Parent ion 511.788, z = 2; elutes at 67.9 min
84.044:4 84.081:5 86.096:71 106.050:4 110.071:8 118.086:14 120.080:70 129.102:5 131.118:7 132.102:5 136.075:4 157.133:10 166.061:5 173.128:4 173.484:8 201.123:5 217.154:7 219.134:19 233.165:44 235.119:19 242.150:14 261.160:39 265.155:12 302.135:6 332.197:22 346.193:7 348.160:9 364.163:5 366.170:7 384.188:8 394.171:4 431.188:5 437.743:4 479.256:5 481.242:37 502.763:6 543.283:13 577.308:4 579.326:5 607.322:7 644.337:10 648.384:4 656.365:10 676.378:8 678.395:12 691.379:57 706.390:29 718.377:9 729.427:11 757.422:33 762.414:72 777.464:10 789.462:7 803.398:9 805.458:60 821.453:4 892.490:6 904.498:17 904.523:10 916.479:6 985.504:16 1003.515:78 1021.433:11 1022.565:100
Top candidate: FLAPLPHEV - 99%
Calculated monoisotopic mass: 1021.5597 Da; Bond coverage: 5 of 8; Measured neutral mass: 1021.561 Da
Fragment assignments: y(1) at 118.086 | y(3) at 384.188 | y(4) at 481.242 | y(6) at 691.379 | y(6)^2 at 346.193 | y(7) at 762.414 | b(2) at 261.160 | b(3) at 332.197 | a(2) at 233.165 | p at 1022.565 | internal-PHE at 364.163 | E-H2O immonium at 84.044 | L/I immonium at 86.096 | H immonium at 110.071 | F immonium at 120.080
Likely co-fragmented peptide: RLSSYVVVV, charge 2, m/z 511.31; its peaks: y(2) at 217.154 | b(5) at 607.322 | b(6) at 706.390 | b(7) at 805.458 | b(8) at 904.523

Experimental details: Sample: Homo sapiens. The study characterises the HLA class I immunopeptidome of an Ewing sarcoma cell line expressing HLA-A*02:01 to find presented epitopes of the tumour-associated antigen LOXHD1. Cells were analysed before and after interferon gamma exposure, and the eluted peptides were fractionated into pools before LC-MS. Conditions of this sample: run type: fraction series; strain: SK-N-MC expressing HLA-A*02:01; material: cells; health: Ewing sarcoma; treatment: untreated; extract: HLA class I peptides (bb7.2 immunoprecipitation); fraction: 3. The peptides were measured without protease digestion. The instrument used was Orbitrap Fusion.